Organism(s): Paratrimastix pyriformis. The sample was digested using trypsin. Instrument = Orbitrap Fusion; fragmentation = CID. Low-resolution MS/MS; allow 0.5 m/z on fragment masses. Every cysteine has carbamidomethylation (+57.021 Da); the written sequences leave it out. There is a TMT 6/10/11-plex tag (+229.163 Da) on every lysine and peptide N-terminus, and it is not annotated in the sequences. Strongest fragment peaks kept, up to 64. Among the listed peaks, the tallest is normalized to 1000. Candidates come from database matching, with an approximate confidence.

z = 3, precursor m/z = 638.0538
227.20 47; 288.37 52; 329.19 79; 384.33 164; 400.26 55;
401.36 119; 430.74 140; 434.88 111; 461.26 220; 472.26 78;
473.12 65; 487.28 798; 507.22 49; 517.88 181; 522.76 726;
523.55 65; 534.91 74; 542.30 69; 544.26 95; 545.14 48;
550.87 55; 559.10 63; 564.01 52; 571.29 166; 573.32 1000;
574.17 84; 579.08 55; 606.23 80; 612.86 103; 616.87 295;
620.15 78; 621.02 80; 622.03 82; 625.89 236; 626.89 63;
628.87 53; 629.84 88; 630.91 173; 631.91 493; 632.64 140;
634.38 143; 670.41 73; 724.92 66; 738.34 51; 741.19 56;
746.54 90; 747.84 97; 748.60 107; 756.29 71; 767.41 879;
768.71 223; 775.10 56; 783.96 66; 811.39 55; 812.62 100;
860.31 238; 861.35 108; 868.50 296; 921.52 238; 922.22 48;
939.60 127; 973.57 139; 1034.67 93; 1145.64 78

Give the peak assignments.
y(3) 401.36
y(4) 472.26
y(5) 571.29
y(6) 670.41
y(7) 767.41
y(8) 868.50
y(8)^2 434.88
y(9) 939.60
b(3) 487.28
b(4) 634.38
b(6)^2 430.74
b(7) 973.57
b(8)^2 522.76
b(9) 1145.64
b(9)^2 573.32
b(10)^2 622.03
y(9)-18 921.52
y(9)-18^2 461.26
y(10)-18 1034.67
y(10)-18^2 517.88
y(12)-18^2 630.91
b(10)-18^2 612.86
y(7)^2 or y(3)-17 384.33
b(6) or b(15)-18^2 860.31
p-18^3 631.91

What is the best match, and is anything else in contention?
SVAFPELATPVVALLR (prob. 0.99)

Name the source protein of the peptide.
Ribosome assembly protein Noc2 (PAPYR_4195, A0ABQ8UNC4), residues 534 to 549.

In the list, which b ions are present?
b3, b4, b6, b7, b8, b9 and b10.

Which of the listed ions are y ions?
y3, y4, y5, y6, y7, y8 and y9.

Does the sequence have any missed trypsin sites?
Missed sites: 0.